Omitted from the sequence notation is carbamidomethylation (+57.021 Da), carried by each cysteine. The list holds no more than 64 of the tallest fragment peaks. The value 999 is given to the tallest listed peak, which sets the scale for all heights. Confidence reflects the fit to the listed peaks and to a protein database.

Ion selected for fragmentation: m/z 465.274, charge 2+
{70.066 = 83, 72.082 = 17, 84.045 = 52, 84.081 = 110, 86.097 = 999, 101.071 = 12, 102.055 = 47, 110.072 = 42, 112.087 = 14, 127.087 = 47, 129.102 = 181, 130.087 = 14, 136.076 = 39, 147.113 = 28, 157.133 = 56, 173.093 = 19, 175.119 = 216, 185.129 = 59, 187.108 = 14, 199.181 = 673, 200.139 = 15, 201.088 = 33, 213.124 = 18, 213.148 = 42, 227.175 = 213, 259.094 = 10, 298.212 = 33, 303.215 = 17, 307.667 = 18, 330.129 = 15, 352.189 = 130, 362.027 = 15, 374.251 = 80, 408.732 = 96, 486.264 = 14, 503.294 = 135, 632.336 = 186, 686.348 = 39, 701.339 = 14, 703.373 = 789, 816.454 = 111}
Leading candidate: LLAEEAKR
Certainty: 99%
Also possible: none in contention
PTMs: none; Elemental formula: C40H72N12O13; Backbone bonds with an ion: 7 of 7; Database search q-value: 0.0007; From protein: K Homology domain-containing protein (DPMN_083149, A0A9D4BAU4); Residues: 37-44; Residues the ladder does not order: none
Fragment annotation: [(84.045, "immonium E-H2O"), (84.081, "immonium K-NH3"), (86.097, "immonium L/I"), (102.055, "immonium E"), (112.087, "immonium R-NH3"), (157.133, "internal LA-CO"), (173.093, "internal AE-CO"), (175.119, "y1"), (185.129, "internal LA"), (199.181, "a2"), (200.139, "internal AK"), (201.088, "internal AE"), (227.175, "b2"), (259.094, "internal EE"), (298.212, "b3"), (303.215, "y2"), (307.667, "y5-H2O++"), (330.129, "internal AEE"), (352.189, "y6++"), (374.251, "y3"), (408.732, "y7++"), (486.264, "y4-NH3"), (503.294, "y4"), (632.336, "y5"), (686.348, "y6-NH3"), (703.373, "y6"), (816.454, "y7")]

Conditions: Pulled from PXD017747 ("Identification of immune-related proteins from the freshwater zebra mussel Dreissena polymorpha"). The sample under study is from Dreissena polymorpha. The peptides result from digestion with trypsin. The instrument used was Q Exactive HF.